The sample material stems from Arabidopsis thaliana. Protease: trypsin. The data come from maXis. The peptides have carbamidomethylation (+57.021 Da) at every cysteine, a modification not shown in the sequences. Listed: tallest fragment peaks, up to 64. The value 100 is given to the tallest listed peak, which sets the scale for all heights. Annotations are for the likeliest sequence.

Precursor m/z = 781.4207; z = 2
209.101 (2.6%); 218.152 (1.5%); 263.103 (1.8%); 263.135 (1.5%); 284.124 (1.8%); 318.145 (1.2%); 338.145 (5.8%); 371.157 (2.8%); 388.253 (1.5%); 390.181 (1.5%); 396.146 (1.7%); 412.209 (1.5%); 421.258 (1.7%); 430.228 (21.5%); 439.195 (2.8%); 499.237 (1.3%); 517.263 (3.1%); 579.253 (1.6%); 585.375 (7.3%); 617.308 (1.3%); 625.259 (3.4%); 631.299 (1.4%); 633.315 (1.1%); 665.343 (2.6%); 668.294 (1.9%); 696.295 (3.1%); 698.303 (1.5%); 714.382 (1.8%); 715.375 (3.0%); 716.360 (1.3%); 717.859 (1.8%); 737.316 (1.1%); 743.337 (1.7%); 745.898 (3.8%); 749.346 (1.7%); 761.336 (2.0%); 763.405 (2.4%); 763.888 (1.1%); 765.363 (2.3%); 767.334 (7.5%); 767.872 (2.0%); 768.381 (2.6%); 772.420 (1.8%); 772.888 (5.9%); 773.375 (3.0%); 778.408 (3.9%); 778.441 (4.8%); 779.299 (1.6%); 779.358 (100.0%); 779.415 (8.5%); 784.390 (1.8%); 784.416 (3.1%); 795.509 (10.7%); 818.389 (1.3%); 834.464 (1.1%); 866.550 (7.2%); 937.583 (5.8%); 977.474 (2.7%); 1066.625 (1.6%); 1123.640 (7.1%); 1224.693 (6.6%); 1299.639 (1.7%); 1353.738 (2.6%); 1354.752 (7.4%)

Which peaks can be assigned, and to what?
y5 585.375 | y7 795.509 | y8 866.550 | y9 937.583 | y10 1066.625 | y11 1123.640 | y12 1224.693 | y13 1353.738 | y14++ 745.898 | b2 209.101 | b3 338.145 | b4 439.195 | b6 625.259 | b7 696.295 | b8 767.334 | b10 977.474 | parent-H2O++ 772.420

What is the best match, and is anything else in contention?
1. AHETGEAAPIPITVR, 0.99

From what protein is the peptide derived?
DNA replication licensing factor MCM5 (MCM5, O80786), residues 592 to 606 (shared; other genes: 2).

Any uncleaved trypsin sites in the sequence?
Zero missed sites.